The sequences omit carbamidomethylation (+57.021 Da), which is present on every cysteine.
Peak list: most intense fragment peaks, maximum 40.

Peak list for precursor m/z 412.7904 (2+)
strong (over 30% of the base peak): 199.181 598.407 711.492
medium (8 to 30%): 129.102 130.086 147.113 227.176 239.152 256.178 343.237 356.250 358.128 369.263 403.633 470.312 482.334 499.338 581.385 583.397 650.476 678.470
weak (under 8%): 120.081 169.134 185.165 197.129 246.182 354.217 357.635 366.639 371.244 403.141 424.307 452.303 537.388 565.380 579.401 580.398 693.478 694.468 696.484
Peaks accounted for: y1 at 147.113 | y2 at 246.182 | y3 at 343.237 | b2 at 256.178 | b3 at 369.263 | b5 at 579.401 | b6 at 678.470 | y1-H2O at 129.102 | y1-NH3 at 130.086 | b2-NH3 at 239.152 | a6 at 650.476
Likeliest peptide: RVLIPVK [50%] / RVIIPVK [50%]
The I/L forms fit the peaks equally well.

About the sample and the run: The sample material stems from Homo sapiens. Enzyme used for proteolysis: trypsin. Acquired on Orbitrap Eclipse with HCD.